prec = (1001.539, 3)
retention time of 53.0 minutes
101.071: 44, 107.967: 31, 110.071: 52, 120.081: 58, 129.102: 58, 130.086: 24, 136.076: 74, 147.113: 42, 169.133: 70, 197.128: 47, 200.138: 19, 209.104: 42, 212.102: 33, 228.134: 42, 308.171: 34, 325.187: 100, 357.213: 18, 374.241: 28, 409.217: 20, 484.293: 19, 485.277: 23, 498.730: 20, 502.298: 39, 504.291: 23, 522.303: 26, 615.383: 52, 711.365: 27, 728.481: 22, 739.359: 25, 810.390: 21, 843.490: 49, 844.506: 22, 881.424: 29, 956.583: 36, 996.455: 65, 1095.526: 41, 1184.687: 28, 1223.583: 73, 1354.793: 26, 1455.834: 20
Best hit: AHVTLGC[+57.0215]AADVQPVQTGLDLLDILQQVK
Probability correct: 0.99
Competing matches: nothing close
Elemental formula: C131H220N36O42S
Calculated monoisotopic mass: 3001.5907 Da
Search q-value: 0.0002
From protein: 2',3'-cyclic-nucleotide 3'-phosphodiesterase (Cnp, P16330)
Protein positions: 328-355
Protein's organism: Mus musculus
Neutral mass: 3001.595 Da
Order not fixed by the main ion series: A1-H2, G6-C7, P13-Q15, G17-L18, D19-L20, D22-I23, Q26-V27
Labelled peaks: 147.113 y1; 374.241 y3; 502.298 y4; 615.383 y5; 843.490 y7; 956.583 y8; 1184.687 y10; 1354.793 y12; 1455.834 y13; 209.104 b2; 308.171 b3; 409.217 b4; 522.303 b5; 739.359 b7; 810.390 b8; 881.424 b9; 996.455 b10; 498.730 b10(2+); 1095.526 b11; 1223.583 b12; 129.102 y1-18; 130.086 y1-17; 357.213 y3-17; 485.277 y4-17; 504.291 b5-18; 711.365 a7; 169.133 int. PV-28; 197.128 int. PV; 200.138 int. VQ-28; 228.134 int. VQ; 325.187 int. VQP; 101.071 imm Q; 110.071 imm H

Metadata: Derived from Mus musculus. The sample was digested using trypsin. The spectra come from Q Exactive HF, and fragmentation was by HCD.